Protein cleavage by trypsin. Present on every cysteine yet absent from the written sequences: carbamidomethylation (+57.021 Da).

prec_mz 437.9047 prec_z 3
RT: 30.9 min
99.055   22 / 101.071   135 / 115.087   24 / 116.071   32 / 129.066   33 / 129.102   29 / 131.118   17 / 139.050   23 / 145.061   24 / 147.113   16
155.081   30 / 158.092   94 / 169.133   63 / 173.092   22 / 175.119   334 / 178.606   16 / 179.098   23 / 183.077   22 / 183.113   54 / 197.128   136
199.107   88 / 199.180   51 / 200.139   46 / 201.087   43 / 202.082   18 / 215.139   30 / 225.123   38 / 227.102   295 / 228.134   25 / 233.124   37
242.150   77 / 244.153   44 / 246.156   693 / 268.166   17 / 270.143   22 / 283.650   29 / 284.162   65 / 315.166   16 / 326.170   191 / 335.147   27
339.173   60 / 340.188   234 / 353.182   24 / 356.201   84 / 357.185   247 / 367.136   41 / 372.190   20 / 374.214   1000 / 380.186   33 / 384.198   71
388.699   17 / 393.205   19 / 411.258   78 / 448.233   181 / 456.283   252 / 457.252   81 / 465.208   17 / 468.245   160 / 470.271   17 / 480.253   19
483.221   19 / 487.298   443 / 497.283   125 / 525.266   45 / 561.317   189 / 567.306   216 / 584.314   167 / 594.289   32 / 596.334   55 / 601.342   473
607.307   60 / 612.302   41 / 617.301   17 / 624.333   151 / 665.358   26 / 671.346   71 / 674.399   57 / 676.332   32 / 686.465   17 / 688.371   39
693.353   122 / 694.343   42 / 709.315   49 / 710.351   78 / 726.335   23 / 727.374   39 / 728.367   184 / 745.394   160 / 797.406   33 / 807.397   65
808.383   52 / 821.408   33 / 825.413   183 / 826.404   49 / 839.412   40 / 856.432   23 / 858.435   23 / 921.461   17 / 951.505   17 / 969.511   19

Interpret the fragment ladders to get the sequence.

A neutral mass of 1310.692 Da follows from the precursor at m/z 437.9047 with charge 3+.

In the y series, reading runs from the C-terminus and begins at water plus a proton (19.018):
y1 175.119: +156.101 = R
y2 246.156: +71.037 = A
y3 374.214: +128.058 = Q
y4 487.298: +113.084 = L/I
y5 601.342: +114.044 = N
y6 688.371: +87.029 = S
y7 745.394: +57.023 = G
Spacing between the final y ion and MH+: 566.31 = a stretch of undetermined residues

Series: b; read from: N-terminus; start: a proton (1.007):
b2 197.128: +196.121 = a mass that would fit P + V
b3 326.170: +129.042 = E
b(n) 624.333: +298.163 = a stretch of undetermined residues
b(n) 825.413: +201.080 = a mass that would fit N + S

Between the cleavages of b 326.170 and y 745.394, by the precursor mass: 241.14 = a mass that would fit L/I + Q

Together the steps give (196.121 Da)E(241.14 Da)GSNLQAR, with each open stretch written as its mass. Any L could be I.

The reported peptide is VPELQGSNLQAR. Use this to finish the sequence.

VP accounts for the 196.121 gap (calc. 196.121).
LQ accounts for the 241.14 gap (calc. 241.143).
Total: 1310.694 Da calculated, 1310.692 Da from the precursor.

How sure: 0.99
Peak assignments: 101.071 (Q immonium), 145.061 (internal-GS), 158.092 (y1-NH3), 169.133 (a2), 175.119 (y1), 179.098 (y3-NH3 2+), 197.128 (b2), 199.107 (internal-PE-CO), 200.139 (internal-NL-CO), 202.082 (internal-SN), 227.102 (internal-PE), 228.134 (internal-NL), 242.150 (internal-LQ), 244.153 (y4 2+), 246.156 (y2), 315.166 (internal-SNL), 326.170 (b3), 340.188 (internal-PEL), 356.201 (y3-H2O), 357.185 (y3-NH3), 372.190 (internal-GSNL), 374.214 (y3), 468.245 (internal-PELQ), 470.271 (y4-NH3), 487.298 (y4), 525.266 (internal-PELQG), 584.314 (y5-NH3), 601.342 (y5), 607.307 (b6-NH3), 612.302 (internal-PELQGS), 624.333 (b6), 671.346 (y6-NH3), 688.371 (y6), 693.353 (b7-H2O), 694.343 (b7-NH3), 728.367 (y7-NH3), 745.394 (y7), 807.397 (b8-H2O), 808.383 (b8-NH3), 825.413 (b8), 856.432 (y8-NH3), 921.461 (b9-NH3), 969.511 (y9-NH3)